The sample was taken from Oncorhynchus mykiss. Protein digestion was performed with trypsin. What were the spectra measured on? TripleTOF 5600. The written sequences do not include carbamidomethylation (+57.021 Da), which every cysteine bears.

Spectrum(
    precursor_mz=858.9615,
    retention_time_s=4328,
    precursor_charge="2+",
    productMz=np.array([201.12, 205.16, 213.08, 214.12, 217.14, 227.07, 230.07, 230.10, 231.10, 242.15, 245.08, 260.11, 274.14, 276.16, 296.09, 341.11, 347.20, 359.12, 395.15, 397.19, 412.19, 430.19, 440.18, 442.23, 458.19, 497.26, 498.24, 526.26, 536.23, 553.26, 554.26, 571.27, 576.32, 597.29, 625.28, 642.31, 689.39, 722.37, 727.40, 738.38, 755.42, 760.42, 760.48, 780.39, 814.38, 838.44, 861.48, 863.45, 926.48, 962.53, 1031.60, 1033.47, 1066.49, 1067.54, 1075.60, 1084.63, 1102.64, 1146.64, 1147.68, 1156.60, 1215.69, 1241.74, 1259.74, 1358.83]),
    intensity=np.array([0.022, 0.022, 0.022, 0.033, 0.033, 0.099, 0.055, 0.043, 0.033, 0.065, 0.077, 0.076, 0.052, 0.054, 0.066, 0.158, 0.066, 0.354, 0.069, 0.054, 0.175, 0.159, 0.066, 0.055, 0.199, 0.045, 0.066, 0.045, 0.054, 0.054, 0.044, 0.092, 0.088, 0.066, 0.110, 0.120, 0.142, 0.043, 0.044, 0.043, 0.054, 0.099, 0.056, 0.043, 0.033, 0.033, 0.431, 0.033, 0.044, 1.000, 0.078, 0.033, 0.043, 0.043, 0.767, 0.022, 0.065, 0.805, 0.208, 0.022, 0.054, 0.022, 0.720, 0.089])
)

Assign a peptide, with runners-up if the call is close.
{"EDNVLAITTALQTATR": "99%"}

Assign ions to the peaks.
962.53 y9; 1146.64 y11; 1075.60 y10; 1259.74 y12; 861.48 y8; 359.12 b3; 458.19 b4; 341.11 b3-H2O; 689.39 y6; 642.31 b6; 625.28 b6-NH3; 227.07 b2-H2O; 760.42 y7; 571.27 b5; 576.32 y5; 245.08 b2; 440.18 b4-H2O; 347.20 y3; 242.15 int(LQ); 442.23 int(DNVL); 276.16 y2; 553.26 b5-H2O; 274.14 int(TTA); 838.44 b8-H2O; 214.12 int(NV); 1241.74 y12-H2O

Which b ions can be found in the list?
b2, b3, b4, b5 and b6.

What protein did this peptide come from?
Dolichyl-diphosphooligosaccharide--protein glycosyltransferase subunit 2 (LOC110494616, A0A8C7UFW3), residues 178 to 193 (not unique: other genes encoding it, 3).